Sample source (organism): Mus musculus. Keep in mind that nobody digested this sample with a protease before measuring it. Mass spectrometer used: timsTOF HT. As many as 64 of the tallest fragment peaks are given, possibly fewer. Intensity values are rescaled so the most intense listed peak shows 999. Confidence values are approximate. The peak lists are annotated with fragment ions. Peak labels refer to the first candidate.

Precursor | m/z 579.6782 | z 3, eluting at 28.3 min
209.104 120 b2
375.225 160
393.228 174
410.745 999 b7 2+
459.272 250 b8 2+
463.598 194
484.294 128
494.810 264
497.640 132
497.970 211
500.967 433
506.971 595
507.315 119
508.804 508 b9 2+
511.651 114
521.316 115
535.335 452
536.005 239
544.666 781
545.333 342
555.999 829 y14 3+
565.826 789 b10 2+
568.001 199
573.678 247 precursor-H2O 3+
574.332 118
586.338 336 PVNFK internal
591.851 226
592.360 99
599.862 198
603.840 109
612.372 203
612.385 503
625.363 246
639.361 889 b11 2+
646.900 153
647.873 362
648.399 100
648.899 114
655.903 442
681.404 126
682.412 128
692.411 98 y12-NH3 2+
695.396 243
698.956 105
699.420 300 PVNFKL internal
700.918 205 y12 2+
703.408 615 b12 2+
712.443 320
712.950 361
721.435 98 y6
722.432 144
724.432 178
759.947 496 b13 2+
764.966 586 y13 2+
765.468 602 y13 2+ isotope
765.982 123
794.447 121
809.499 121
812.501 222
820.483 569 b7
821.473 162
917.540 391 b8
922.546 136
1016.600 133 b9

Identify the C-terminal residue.
Serine (S).

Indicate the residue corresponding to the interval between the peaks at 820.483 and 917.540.
Here the gap is 97.057, a match for proline (P) with its residue mass of 97.053.

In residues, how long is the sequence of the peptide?
Peptide length = 15 residues.

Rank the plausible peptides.
1. AHKLRVDPVNFKLLS [99%]